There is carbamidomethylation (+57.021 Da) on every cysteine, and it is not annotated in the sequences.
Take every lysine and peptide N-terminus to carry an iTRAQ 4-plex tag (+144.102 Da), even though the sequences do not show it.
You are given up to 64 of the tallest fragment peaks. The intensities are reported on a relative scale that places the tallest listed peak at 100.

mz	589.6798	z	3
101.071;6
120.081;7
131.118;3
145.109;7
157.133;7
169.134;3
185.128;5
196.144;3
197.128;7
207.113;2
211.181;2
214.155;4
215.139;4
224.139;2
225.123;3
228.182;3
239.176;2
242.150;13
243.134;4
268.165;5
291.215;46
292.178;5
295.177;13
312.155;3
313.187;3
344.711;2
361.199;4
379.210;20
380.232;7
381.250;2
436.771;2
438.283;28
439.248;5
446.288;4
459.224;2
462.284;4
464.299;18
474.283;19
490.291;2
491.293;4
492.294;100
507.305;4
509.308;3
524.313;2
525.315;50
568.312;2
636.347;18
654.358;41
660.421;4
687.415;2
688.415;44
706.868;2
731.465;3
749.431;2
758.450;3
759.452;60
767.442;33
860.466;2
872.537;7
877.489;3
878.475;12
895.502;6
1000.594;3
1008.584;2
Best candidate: FSIPVALQLESFK (very high)
PTMs: only the fixed ones
Elemental formula: C79[13C]6H135N17[15N]2O21
Error: -2.6 ppm
Protein: Serine (or cysteine) peptidase inhibitor, clade A (alpha-1 antiproteinase, antitrypsin), member 16 (Serpina16, D3Z660)
Position in protein: 307-319
Order taken from the database: P4-V5
Ions assigned:
101.071: imm Q
120.081: imm F
145.109: tag ion
157.133: AL-CO internal
169.134: PV-CO internal
185.128: AL internal
197.128: PV internal
214.155: LQ-CO internal
215.139: LE-CO internal
225.123: LE-H2O internal
242.150: LQ internal
243.134: LE internal
268.165: PVA internal
291.215: y1
292.178: b1
313.187: ALQ internal
361.199: b2-H2O
379.210: b2
381.250: IPVA internal
438.283: y2
439.248: y6-H2O^2
464.299: a3
474.283: b3-H2O
492.294: b3
507.305: y3-H2O
509.308: PVALQ internal
525.315: y3
636.347: y4-H2O
654.358: y4
660.421: a5
688.415: b5
749.431: y5-H2O
759.452: b6
767.442: y5
872.537: b7
877.489: y6-H2O
878.475: y6-NH3
895.502: y6
1000.594: b8
1008.584: y7

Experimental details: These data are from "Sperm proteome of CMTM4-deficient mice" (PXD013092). The biological source of the sample is Mus musculus. Conditions of this sample: material: sperm; itraq mix: Cmtm4 knockout and wild type. Proteins were digested with trypsin. Spectra from Q Exactive.